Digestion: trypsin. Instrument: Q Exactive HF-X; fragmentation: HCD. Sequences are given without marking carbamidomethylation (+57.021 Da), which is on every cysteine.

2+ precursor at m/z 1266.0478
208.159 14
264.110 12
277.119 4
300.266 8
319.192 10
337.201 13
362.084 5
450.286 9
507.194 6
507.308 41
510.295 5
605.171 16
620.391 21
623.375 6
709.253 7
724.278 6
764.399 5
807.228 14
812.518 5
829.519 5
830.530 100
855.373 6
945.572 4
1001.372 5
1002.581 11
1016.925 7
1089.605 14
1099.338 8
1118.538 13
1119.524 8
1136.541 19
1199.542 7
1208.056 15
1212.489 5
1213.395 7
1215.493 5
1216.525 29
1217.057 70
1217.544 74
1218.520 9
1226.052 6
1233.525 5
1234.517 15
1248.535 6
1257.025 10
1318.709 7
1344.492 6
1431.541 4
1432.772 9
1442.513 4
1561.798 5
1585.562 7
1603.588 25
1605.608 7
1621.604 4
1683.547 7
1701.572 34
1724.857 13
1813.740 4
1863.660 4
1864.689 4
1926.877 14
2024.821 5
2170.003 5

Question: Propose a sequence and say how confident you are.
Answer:
  HGS[+79.9663]GADSDYENTQSGDPLLGLEGK[+4.0251]: confident

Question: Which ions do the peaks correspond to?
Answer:
208.159: y2 +GK[+4.0251]
337.201: y3 +E
450.286: y4 +L
507.308: y5 +G
620.391: y6 +L
830.530: y8 +PL
1002.581: y10 +GD
1089.605: y11 +S
1318.709: y13 +TQ
1432.772: y14 +N
1561.798: y15 +E
1724.857: y16 +Y
2170.003: y21
362.084: b3 +HGS[+79.9663]
605.171: b6 +GAD
807.228: b8 +SD
1099.338: b10 +YE
1213.395: b11 +N
1701.572: b16
319.192: y3-H2O
812.518: y8-H2O
264.110: b3-H3PO4
507.194: b6-H3PO4
709.253: b8-H3PO4
1001.372: b10-H3PO4
1344.492: b13-H3PO4
1431.541: b14-H3PO4
1603.588: b16-H3PO4
1683.547: b16-H2O
1813.740: b18-H3PO4
1217.057: p-H3PO4++
1257.025: p-H2O++
623.375: int. PLLGLE

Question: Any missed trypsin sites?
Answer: Count: 0.